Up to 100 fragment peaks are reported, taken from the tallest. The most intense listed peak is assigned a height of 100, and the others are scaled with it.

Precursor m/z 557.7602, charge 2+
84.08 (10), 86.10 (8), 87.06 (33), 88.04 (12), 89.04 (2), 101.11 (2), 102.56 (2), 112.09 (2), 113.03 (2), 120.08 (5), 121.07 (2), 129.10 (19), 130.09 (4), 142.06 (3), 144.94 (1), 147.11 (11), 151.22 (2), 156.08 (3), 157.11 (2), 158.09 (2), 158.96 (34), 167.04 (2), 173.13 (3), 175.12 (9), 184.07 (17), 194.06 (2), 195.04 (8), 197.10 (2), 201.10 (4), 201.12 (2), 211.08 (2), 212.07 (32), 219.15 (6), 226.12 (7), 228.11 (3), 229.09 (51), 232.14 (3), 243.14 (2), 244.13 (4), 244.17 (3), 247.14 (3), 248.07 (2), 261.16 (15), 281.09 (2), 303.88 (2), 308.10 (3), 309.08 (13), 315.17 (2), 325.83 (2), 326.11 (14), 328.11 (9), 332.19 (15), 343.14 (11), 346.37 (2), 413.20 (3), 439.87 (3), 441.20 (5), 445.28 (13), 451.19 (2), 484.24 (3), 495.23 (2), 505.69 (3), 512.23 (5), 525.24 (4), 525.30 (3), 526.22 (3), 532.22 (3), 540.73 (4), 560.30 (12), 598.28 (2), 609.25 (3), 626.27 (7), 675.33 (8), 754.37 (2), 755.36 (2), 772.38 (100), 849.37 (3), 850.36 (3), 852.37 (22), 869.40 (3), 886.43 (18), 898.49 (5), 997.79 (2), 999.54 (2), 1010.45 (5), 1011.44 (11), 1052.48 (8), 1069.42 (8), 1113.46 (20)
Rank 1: NNNPDDLANK
Match confidence: confident, 99%
Mods: none
Molecular formula: C44H71N15O19
Theoretical neutral mass: 1113.5051 Da
Matched intensity: 59%
Protein's organism: Candidatus Nitrosocaldus
Measured neutral mass: 1113.506 Da
Residues whose order the peaks leave open: none
Peak assignments: y1 147.11; y2 261.16; y3 332.19; y4 445.28; y5 560.30; y6 675.33; y7 772.38; y8 886.43; b2 229.09; b3 343.14; y1-18 129.10; y1-17 130.09; y2-18 243.14; y2-17 244.13; y3-17 315.17; y7-18 754.37; y7-17 755.36; y8-17 869.40; b2-18 211.08; b2-17 212.07; b3-17 326.11; a1 87.06; a2 201.10; internal PDD 328.11; internal PDDL 441.20; internal PDDLA 512.23; immonium K-17 84.08; immonium L/I 86.10; immonium D 88.04; immonium K 101.11

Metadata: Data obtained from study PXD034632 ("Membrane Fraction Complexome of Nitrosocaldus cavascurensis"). Organism of origin: Candidatus Nitrosocaldus cavascurensis. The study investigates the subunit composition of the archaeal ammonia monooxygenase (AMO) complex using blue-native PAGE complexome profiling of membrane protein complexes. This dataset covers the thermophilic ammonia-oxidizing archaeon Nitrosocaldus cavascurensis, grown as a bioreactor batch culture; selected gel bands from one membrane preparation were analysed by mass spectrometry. Digestion enzyme: trypsin. Data were collected on Q Exactive HF. Where isotope peaks gave a fragment's charge, it was converted to its singly charged m/z.